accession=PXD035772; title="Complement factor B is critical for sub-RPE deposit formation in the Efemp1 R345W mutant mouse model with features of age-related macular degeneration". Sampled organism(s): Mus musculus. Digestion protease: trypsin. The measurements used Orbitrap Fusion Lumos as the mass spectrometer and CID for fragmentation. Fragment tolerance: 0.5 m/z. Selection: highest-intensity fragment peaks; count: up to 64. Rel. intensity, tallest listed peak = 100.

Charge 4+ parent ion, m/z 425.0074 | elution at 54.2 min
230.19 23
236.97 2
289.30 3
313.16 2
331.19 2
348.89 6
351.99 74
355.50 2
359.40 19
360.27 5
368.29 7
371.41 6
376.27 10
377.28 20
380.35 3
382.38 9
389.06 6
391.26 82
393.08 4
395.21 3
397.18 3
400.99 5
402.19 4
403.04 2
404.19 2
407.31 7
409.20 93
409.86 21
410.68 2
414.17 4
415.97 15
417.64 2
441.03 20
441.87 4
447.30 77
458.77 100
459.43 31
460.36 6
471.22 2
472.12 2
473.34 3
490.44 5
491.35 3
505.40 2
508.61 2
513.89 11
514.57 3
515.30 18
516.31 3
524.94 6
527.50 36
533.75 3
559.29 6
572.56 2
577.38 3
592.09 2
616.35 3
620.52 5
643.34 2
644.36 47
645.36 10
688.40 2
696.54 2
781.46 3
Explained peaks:
m/z 458.77: y6++
m/z 409.20: y5++
m/z 391.26: b5++
m/z 447.30: y10+++
m/z 351.99: y7+++
m/z 644.36: b4+
m/z 527.50: y7++
m/z 441.03: b6++
m/z 515.30: b3+
m/z 376.27: y1+
m/z 645.36: b4+ 13C
m/z 382.38: b5-H2O++
m/z 620.52: y9++
m/z 781.46: b5+
m/z 533.75: b8++
m/z 516.31: b3+ 13C
m/z 331.19: a1+
Top candidate: (+229.16)-EVGEHVVSVRK(+229.16)
P(correct): 99%
PTMs: a TMT 6/10/11-plex tag on the N-terminus and a TMT 6/10/11-plex tag on K11; Chemical formula: C69[13C]8H131N19[15N]2O21; Calculated mass: 1696.0037 Da; Share of listed intensity explained: 68%; Bond coverage: 8 of 10; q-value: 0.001; Species: Mus musculus; Neutral mass: 1696.000 Da